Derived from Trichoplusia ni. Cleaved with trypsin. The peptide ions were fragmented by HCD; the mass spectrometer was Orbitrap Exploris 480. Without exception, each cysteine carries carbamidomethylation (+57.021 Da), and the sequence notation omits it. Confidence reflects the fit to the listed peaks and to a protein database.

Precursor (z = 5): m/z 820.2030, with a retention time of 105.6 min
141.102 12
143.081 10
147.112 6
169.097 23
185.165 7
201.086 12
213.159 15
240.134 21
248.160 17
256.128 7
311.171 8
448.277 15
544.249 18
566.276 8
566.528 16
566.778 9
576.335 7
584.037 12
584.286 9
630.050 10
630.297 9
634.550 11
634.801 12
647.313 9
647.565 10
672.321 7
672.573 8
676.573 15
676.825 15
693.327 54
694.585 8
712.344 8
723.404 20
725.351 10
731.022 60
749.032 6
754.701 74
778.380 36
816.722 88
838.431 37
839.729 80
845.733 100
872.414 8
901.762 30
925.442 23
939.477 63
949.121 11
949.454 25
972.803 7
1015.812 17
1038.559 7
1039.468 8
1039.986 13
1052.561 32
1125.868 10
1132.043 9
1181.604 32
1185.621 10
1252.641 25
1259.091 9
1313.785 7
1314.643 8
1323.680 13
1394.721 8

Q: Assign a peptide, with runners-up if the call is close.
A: AERRSWGEDARDALAYTELAADSPAAAAELTDFQTVTK 0.99

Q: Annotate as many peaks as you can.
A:
int PA-CO	141.102
int AA	143.081
y1	147.112
int PA	169.097
b2	201.086
int PAA	240.134
y2	248.160
int SPA	256.128
int PAAA	311.171
y4	448.277
b9(2+)	544.249
y5	576.335
b18(3+)	693.327
y6	723.404
b19(3+)	731.022
b20(3+)	754.701
b21(3+)	778.380
b22(3+)	816.722
y7	838.431
b23(3+)	845.733
b25(3+)	901.762
b26(3+)	925.442
y8	939.477
b27(3+)	949.121
b27(3+) isotope	949.454
b28(3+)	972.803
b29(3+)	1015.812
y9	1052.561
y10	1181.604
y11	1252.641
b23-H2O(2+)	1259.091
y12	1323.680
y13	1394.721

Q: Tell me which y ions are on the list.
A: y1, y2, y4, y5, y6, y7, y8, y9, y10, y11, y12 and y13.

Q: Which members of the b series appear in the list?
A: b2, b9, b18, b19, b20, b21, b22, b23, b25, b26, b27, b28 and b29.

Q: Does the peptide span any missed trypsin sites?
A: Cleavage did not occur after R3, R4 and R11; the total is 3.

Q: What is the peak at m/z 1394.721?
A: m/z 1394.721 represents y13, namely the last 13 residues (AAAELTDFQTVTK), charge 1+.